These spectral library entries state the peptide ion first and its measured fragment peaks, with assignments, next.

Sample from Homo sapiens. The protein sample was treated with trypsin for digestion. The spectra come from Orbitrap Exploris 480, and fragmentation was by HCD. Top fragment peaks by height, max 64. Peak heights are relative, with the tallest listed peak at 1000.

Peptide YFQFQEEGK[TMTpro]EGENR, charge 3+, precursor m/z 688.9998
1594.715; 63
1583.714; 56
1577.698; 65
1472.680; 75
1471.693; 56
1469.676; 35
1466.662; 99
1465.669; 72
1351.674; 54 "y9+"
1325.618; 38
1320.597; 50
1319.596; 49
1302.582; 50
1197.557; 54
954.567; 40
951.466; 72 "y13++"
939.469; 48
877.931; 189 "y12++"
877.429; 34
869.417; 178 "y12-NH3++"
868.927; 50 "y12-H2O++"
813.903; 421 "y11++"
813.397; 40
804.897; 69 "y11-H2O++"
740.369; 340 "y10++"
731.857; 198 "y10-NH3++"
731.364; 74 "b9++"
676.341; 257 "y9++"
667.335; 43 "y9-H2O++"
611.819; 222 "y8++"
604.267; 60 "y5+"
602.816; 40 "y8-H2O++"
579.620; 54
547.299; 197 "y7++"
475.225; 174 "y4+"
451.319; 55
439.196; 102 "b3+"
388.287; 57
387.166; 74
323.224; 105
321.208; 50
311.138; 141 "b2+"
305.214; 66 "intact tag"
289.161; 152 "y2+"
283.143; 596 "a2+"
276.134; 159 "int(FQ)"
272.136; 52 "y2-NH3+"
259.107; 67
258.123; 49
249.134; 41
248.139; 71 "int(FQ-CO)"
233.180; 58
232.176; 40
231.112; 126
230.170; 107
230.128; 53
175.119; 173 "y1+"
165.102; 159
136.075; 1000 "imm. Y"
136.071; 42
120.080; 857 "imm. F"
119.049; 53
112.087; 34 "imm. R-NH3"
110.071; 66
Confidence in the match: secure, 99%